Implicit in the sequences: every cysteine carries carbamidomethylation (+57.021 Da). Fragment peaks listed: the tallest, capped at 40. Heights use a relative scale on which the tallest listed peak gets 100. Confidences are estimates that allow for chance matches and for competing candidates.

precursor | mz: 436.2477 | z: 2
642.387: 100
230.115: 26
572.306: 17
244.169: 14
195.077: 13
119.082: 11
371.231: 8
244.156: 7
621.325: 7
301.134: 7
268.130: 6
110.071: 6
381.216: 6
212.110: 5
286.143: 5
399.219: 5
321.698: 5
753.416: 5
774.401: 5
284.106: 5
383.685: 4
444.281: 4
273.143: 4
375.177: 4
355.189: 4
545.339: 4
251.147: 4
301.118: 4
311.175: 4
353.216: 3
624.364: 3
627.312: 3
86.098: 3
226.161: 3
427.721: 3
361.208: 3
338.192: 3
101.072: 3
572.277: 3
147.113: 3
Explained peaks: [(147.113, "y1 +K"), (244.169, "y2 +P"), (444.281, "y4 +SL"), (545.339, "y5 +T"), (642.387, "y6 +P"), (321.698, "y6^2+"), (230.115, "b2 +TQ"), (624.364, "y6-H2O"), (753.416, "y7-NH3"), (268.130, "internal PTS-H2O"), (286.143, "internal PTS"), (86.098, "imm L/I"), (101.072, "imm Q")]
Suggested sequence: TQPTSLPK
Probability correct: 0.98
Competing matches: none in contention
Molecular formula: C38H66N10O13; Error: -0.3 ppm; Cleavages seen: 5 of 7; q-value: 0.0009; Precursor neutral mass: 870.481 Da

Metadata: Origin (species): Homo sapiens. Proteolytic enzyme: trypsin. Instrument | TripleTOF 5600.